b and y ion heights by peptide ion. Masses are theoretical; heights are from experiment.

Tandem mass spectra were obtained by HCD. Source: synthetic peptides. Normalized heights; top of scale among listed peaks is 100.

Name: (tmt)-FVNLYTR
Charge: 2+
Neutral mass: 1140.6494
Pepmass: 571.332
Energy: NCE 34
ProductMz	intensity %	annotation
175.119	100.0	y1
276.167	9.0	y2
377.239	32.0	b1
439.230	8.0	y3
476.307	15.0	b2
552.314	8.0	y4
590.350	70.0	b3
666.357	17.0	y5
703.434	79.0	b4
765.425	29.0	y6
866.497	41.0	b5
967.545	20.0	b6

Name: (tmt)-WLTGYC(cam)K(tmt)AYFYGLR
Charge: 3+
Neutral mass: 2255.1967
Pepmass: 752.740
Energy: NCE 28
ProductMz	intensity %	annotation
175.119	93.0	y1
345.224	10.0	y3
416.250	63.0	b1
508.288	13.0	y4
529.334	32.0	b2
623.861	11.0	y8²⁺
630.381	23.0	b3
684.381	41.0	b7²⁺
703.876	30.0	y9²⁺
719.899	71.0	b8²⁺
785.408	15.0	y10²⁺
801.431	62.0	b9²⁺
813.919	42.0	y11²⁺
818.420	17.0	y6
850.466	15.0	b5
864.443	70.0	y12²⁺
874.965	54.0	b10²⁺
920.984	100.0	y13²⁺
956.497	30.0	b11²⁺
985.008	42.0	b12²⁺
1041.550	56.0	b13²⁺

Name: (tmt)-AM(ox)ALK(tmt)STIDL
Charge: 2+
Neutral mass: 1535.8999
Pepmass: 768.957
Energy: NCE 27
ProductMz	intensity %	annotation
301.207	7.0	b1
360.213	2.0	y3
448.243	3.0	b2
495.315	9.0	b5²⁺
519.280	2.0	b3
538.831	4.0	b6²⁺
589.354	13.0	b7²⁺
632.364	4.0	b4
645.896	31.0	b8²⁺
703.410	100.0	b9²⁺
905.551	2.0	y6
1018.635	2.0	y7
1177.702	1.0	b7
1236.707	2.0	y9

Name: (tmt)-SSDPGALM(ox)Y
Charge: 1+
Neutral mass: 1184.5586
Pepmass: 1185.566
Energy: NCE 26
ProductMz	intensity %	annotation
317.202	2.0	b1
404.234	3.0	b2
442.201	1.0	y3
519.261	100.0	b3
616.314	2.0	b4
667.312	23.0	y6
673.335	5.0	b5
744.373	20.0	b6
782.339	2.0	y7
857.457	27.0	b7
1004.492	12.0	b8

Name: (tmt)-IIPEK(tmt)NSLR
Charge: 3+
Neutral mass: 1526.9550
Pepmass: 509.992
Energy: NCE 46
ProductMz	intensity %	annotation
175.119	70.0	y1
288.203	9.0	y2
343.254	100.0	b1
375.235	6.0	y3
423.772	7.0	y5²⁺
456.338	70.0	b2
488.293	3.0	y6²⁺
489.278	7.0	y4
520.349	16.0	b5²⁺
536.819	23.0	y7²⁺
577.371	13.0	b6²⁺
593.361	8.0	y8²⁺
620.887	4.0	b7²⁺
682.434	10.0	b4
846.536	6.0	y5
975.578	3.0	y6
1072.631	27.0	y7
1185.715	4.0	y8

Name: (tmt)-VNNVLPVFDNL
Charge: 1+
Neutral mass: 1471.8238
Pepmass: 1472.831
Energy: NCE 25
ProductMz	intensity %	annotation
329.239	3.0	b1
443.282	3.0	b2
508.240	1.0	y4
557.324	7.0	b3
656.393	35.0	b4
704.361	15.0	y6
769.477	100.0	b5
817.445	6.0	y7
866.530	2.0	b6
965.598	20.0	b7
1112.667	9.0	b8
1144.600	1.0	y10
1227.693	20.0	b9
1341.736	5.0	b10

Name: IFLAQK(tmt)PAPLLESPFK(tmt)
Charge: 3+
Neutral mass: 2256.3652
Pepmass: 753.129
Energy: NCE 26
ProductMz	intensity %	annotation
261.160	22.2	b2
310.702	22.2	y3²⁺
354.218	11.1	y4²⁺
376.276	22.2	y1
465.802	22.2	b6²⁺
523.344	11.1	y2
549.847	22.2	b8²⁺
580.350	22.2	y8²⁺
620.397	100.0	y3
654.916	22.2	b10²⁺
664.395	22.2	y10²⁺
707.429	55.6	y4
711.458	22.2	b11²⁺
775.979	11.1	b12²⁺
819.495	22.2	b13²⁺
836.472	33.3	y5
843.024	11.1	y11²⁺
907.053	11.1	y12²⁺
930.597	33.3	b6
942.572	22.2	y13²⁺
949.556	22.2	y6
1098.687	22.2	b8
1159.692	22.2	y8
1327.782	33.3	y10

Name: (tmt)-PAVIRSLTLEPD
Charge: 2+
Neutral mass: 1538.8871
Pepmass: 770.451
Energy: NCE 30
ProductMz	intensity %	annotation
134.045	3.0	y1
231.098	45.0	y2
360.140	3.0	y3
398.260	3.0	b2
483.819	2.0	b7²⁺
497.328	3.0	b3
534.342	4.0	b8²⁺
590.884	8.0	b9²⁺
610.413	2.0	b4
655.406	100.0	b10²⁺
703.932	11.0	b11²⁺
930.489	1.0	y8
966.630	1.0	b7
1043.573	2.0	y9
1142.642	2.0	y10
1180.761	4.0	b9
1213.679	1.0	y11
1309.804	17.0	b10

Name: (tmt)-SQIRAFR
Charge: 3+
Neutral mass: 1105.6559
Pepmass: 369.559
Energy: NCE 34
ProductMz	intensity %	annotation
175.119	67.0	y1
275.166	4.0	y4²⁺
317.202	24.0	b1
322.187	27.0	y2
331.708	9.0	y5²⁺
357.727	36.0	b4²⁺
393.224	83.0	y3
395.738	9.0	y6²⁺
445.261	100.0	b2
466.779	29.0	b6²⁺
549.326	1.0	y4
558.345	16.0	b3

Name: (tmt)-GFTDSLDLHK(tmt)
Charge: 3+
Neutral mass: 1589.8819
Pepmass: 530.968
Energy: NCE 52
ProductMz	intensity %	annotation
257.171	37.0	y2²⁺
287.192	29.0	b1
376.276	100.0	y1
434.260	24.0	b2
513.335	24.0	y2
535.308	14.0	b3
626.419	3.0	y3
650.335	72.0	b4
737.367	18.0	b5
741.446	2.0	y4
850.451	2.0	b6
965.478	6.0	b7

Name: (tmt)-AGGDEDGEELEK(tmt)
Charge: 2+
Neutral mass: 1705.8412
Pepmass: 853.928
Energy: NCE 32
ProductMz	intensity %	annotation
301.207	38.0	b1
358.229	12.0	b2
376.276	72.0	y1
415.250	7.0	b3
505.318	28.0	y2
530.277	73.0	b4
618.402	29.0	y3
659.320	16.0	b5
747.445	20.0	y4
774.347	100.0	b6
831.368	6.0	b7
876.488	3.0	y5
933.509	71.0	y6
960.411	15.0	b8
1048.536	10.0	y7
1089.453	18.0	b9
1177.579	20.0	y8
1202.537	9.0	b10
1292.605	3.0	y9
1331.580	18.0	b11
1349.627	10.0	y10
1406.648	14.0	y11

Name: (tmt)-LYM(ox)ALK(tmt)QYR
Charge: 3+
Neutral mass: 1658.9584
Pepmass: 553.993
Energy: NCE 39
ProductMz	intensity %	annotation
175.119	100.0	y1
338.182	15.9	y2
343.254	97.7	b1
412.253	4.5	y4²⁺
466.241	13.6	y3
468.795	15.9	y5²⁺
504.314	40.9	y6²⁺
506.318	54.5	b2
597.870	20.5	b6²⁺
653.353	15.9	b3
659.363	4.5	y8²⁺
661.899	9.1	b7²⁺
724.390	20.5	b4
823.499	6.8	y4
1007.620	6.8	y6